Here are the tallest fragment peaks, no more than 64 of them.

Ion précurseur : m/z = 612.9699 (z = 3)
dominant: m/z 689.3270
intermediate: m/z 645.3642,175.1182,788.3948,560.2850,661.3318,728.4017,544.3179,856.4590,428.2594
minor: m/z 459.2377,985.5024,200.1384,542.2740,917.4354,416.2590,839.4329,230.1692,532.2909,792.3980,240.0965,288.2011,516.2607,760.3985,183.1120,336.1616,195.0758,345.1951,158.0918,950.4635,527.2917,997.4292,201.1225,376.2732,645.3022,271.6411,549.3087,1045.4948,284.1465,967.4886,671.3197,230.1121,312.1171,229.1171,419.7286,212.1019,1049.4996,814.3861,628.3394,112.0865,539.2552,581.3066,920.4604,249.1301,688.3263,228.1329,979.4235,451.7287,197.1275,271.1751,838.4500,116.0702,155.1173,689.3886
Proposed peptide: (tmt)-DNTEVEQM(ox)TQQIR (almost certain)
Modifications: a TMT 6/10/11-plex tag on the N-terminus and oxidation on M8
Chemical formula: C71[13C]4H126N21[15N]O29S
Calculated monoisotopic mass: 1835.8886 Da
Error: -0.4 ppm
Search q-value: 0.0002
Organism: Chlamydomonas reinhardtii
Precursor neutral mass: 1835.888 Da
Order not fixed by the main ion series: none
Explained peaks:
112.0865: imm(R-NH3)
158.0918: y1-NH3
175.1182: y1
201.1225: internal EV-CO
212.1019: internal TQ-H2O
229.1171: internal EV
230.1121: internal TQ
230.1692: tag ion
271.1751: y2-NH3
288.2011: y2
345.1951: b1
416.2590: y3
451.7287: y7-H2O²⁺
459.2377: b2
527.2917: y4-NH3
532.2909: a3
542.2740: b3-H2O
544.3179: y4
560.2850: b3
628.3394: y5-NH3
645.3642: y5
661.3318: a4
671.3197: b4-H2O
689.3270: b4
728.4017: y6-CH4SO
760.3985: a5
788.3948: b5
792.3980: y6
856.4590: y7-CH4SO
917.4354: b6
920.4604: y7
985.5024: y8-CH4SO
1045.4948: b7
1049.4996: y8

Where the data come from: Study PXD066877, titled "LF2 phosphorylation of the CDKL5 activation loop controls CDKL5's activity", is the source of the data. The analysed material came from Chlamydomonas reinhardtii. Sample details: method: TMT 6-plex, Q Exactive Plus. The peptides come from proteins digested with trypsin. The data were collected using HCD fragmentation.